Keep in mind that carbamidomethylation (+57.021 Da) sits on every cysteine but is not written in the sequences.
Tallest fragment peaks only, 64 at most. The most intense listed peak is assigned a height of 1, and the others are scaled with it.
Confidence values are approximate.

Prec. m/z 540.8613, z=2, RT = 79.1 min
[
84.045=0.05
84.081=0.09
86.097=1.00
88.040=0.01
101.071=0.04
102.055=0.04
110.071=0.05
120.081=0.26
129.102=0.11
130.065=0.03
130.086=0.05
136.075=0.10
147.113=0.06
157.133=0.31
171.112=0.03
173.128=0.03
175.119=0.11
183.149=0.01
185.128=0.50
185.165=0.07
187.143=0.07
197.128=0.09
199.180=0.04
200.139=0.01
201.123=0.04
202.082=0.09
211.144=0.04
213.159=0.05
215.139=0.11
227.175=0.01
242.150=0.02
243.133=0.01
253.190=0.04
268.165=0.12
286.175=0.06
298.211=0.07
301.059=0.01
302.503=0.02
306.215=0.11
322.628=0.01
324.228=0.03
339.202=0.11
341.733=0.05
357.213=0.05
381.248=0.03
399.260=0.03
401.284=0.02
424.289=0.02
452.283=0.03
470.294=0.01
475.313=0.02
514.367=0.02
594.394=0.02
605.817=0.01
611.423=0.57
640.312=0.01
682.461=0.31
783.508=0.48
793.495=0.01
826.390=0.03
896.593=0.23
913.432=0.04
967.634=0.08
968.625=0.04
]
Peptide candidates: {"LALTAPILLR": "very high"}
Modifications: none; Matched intensity: 74%; Cleavages seen: 8 of 9; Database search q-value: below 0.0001; Protein: AAA+ ATPase domain-containing protein (A0A7M7H7B5); Organism: Nasonia vitripennis; Order not shown by the fragments: none
Peak annotations:
m/z 175.119: y1
m/z 401.284: y3
m/z 514.367: y4
m/z 611.423: y5
m/z 306.215: y5^2+
m/z 682.461: y6
m/z 341.733: y6^2+
m/z 783.508: y7
m/z 896.593: y8
m/z 967.634: y9
m/z 185.128: b2
m/z 298.211: b3
m/z 399.260: b4
m/z 470.294: b5
m/z 594.394: y5-17
m/z 475.313: y9-18^2+
m/z 381.248: b4-18
m/z 452.283: b5-18
m/z 157.133: a2
m/z 183.149: internal-PI-28
m/z 187.143: internal-LT-28
m/z 197.128: internal-LT-18
m/z 199.180: internal-IL-28
m/z 211.144: internal-PI
m/z 215.139: internal-LT
m/z 227.175: internal-IL
m/z 268.165: internal-ALT-18
m/z 286.175: internal-ALT
m/z 324.228: internal-PIL
m/z 357.213: internal-ALTA
m/z 86.097: L/I immonium

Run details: Origin (species): Nasonia vitripennis. Proteins were cut into peptides with trypsin. Measurements were performed with Q Exactive HF as the instrument.